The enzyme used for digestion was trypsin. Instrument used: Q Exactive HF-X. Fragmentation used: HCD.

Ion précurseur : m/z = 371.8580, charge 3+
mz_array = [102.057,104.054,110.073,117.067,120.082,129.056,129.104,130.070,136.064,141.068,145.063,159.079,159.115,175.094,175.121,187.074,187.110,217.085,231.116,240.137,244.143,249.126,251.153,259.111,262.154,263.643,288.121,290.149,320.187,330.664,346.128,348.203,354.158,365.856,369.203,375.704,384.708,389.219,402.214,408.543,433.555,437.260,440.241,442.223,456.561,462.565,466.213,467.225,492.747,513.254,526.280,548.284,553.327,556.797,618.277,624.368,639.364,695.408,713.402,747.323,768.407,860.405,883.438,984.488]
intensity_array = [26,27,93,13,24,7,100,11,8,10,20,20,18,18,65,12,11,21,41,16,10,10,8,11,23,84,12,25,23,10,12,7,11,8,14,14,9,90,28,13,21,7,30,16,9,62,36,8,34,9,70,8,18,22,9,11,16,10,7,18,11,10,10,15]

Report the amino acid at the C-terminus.
R, arginine.

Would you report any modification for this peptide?
None.

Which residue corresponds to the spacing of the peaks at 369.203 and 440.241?
The difference is 71.038, which corresponds to alanine (A), residue mass 71.037.

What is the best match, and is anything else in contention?
MATDAAIAHGR (confident)

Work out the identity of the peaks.
immonium M (104.054); immonium H (110.073); a2 (175.094); y1 (175.121); y7^2 (348.203); parent-H2O^3 (365.856); y3 (369.203); y4 (440.241); y5 (553.327); y6 (624.368); y7 (695.408)

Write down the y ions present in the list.
y1, y3, y4, y5, y6 and y7.

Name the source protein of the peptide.
Ribonuclease J (rnj, A0AB35G180, Leuconostoc gelidum), residues 245 to 255; it is shared, with other genes numbering 1.